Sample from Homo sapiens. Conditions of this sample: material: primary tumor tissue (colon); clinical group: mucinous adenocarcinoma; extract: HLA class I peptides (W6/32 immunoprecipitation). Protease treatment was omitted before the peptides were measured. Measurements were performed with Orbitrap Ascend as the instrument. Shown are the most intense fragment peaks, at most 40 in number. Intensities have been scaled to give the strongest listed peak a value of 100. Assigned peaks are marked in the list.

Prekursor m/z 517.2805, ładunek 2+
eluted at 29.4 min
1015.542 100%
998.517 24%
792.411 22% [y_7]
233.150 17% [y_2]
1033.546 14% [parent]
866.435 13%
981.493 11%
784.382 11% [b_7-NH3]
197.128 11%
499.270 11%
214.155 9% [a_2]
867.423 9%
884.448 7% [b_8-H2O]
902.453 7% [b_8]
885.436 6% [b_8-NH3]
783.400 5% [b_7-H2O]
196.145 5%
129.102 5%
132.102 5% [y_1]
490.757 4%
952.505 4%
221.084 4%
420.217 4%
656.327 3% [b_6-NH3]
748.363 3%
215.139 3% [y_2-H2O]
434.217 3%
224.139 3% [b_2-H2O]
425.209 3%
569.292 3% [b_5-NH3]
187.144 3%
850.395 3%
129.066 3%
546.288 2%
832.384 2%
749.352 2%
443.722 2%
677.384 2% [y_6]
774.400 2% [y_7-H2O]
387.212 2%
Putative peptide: QIDKTSQTI (confidence 0.99)
Modified residues: none
Error: +1.3 ppm
Intensity explained: 34%
Backbone bonds with an ion: 4 of 8
From protein: Leukocyte surface antigen CD53 (CD53, P19397)
Taxon: Homo sapiens
Precursor neutral mass: 1032.546 Da
Residues the ladder does not order: Q1-I2, K4-Q7